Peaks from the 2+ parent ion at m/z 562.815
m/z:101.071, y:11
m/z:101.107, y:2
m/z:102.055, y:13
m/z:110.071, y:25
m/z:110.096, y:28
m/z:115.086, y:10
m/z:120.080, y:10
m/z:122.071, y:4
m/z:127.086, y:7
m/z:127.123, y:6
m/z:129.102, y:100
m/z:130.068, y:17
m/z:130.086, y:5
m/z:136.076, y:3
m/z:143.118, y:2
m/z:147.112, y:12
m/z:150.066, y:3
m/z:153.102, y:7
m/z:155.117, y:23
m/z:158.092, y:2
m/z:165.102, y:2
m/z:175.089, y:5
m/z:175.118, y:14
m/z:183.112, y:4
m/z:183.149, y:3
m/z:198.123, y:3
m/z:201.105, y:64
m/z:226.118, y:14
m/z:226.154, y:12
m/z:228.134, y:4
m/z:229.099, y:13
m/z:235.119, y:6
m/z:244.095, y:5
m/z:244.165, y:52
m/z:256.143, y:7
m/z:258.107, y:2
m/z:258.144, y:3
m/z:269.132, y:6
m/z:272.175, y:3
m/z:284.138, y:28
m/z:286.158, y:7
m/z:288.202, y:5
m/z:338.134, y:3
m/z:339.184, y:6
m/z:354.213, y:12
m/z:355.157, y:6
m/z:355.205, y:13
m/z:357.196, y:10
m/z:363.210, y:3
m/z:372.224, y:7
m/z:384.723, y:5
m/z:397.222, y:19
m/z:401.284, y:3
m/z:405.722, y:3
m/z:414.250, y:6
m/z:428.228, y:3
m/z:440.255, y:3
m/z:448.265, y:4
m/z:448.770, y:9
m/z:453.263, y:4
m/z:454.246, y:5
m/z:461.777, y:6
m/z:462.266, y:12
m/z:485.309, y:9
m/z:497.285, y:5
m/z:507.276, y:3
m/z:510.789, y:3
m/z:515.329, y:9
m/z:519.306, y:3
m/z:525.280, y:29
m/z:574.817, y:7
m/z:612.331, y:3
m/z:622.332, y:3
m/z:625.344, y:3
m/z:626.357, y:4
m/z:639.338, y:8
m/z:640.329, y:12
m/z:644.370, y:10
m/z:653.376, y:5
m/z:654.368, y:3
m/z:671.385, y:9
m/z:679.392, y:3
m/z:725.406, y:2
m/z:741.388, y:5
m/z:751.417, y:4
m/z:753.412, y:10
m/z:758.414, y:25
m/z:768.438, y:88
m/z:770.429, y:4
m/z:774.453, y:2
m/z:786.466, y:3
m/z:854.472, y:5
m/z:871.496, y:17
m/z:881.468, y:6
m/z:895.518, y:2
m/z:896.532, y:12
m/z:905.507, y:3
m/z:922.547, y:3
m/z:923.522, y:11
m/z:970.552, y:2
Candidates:
1. (+26)-AMKPWIQPK | 90%
PTMs: an acetaldehyde adduct on the N-terminus | Monoisotopic mass: 1123.6212 Da | Bonds covered: 7 of 8 | From protein: Alpha-S2-casein (CSN1S2, P02663) | Taxon: Bos taurus | Measured neutral mass: 1123.615 Da
Explained peaks: 129.102 [y1-H2O] | 768.438 [y6] | 201.105 [a2] | 244.165 [y2] | 525.280 [int PWIQ] | 397.222 [int PWI] | 229.099 [b2] | 640.329 [b5] | 354.213 [y3-H2O] | 147.112 [y1] | 226.154 [y2-H2O] | 896.532 [y7] | 101.071 [imm. Q] | 357.196 [b3] | 753.412 [b6] | 448.770 [y7²⁺] | 671.385 [y5] | 485.309 [y4] | 372.224 [y3] | 339.184 [b3-H2O] | 881.468 [b7] | 454.246 [b4] | 384.723 [y6²⁺] | 130.086 [y1-NH3] | 751.417 [y6-NH3] | 428.228 [int WIQ] | 622.332 [int PWIQP] | 440.255 [y7-NH3²⁺] | 612.331 [a5] | 101.107 [imm. K]

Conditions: The biological material was derived from Homo sapiens. The protease used was trypsin. These spectra were measured on Orbitrap Exploris 480.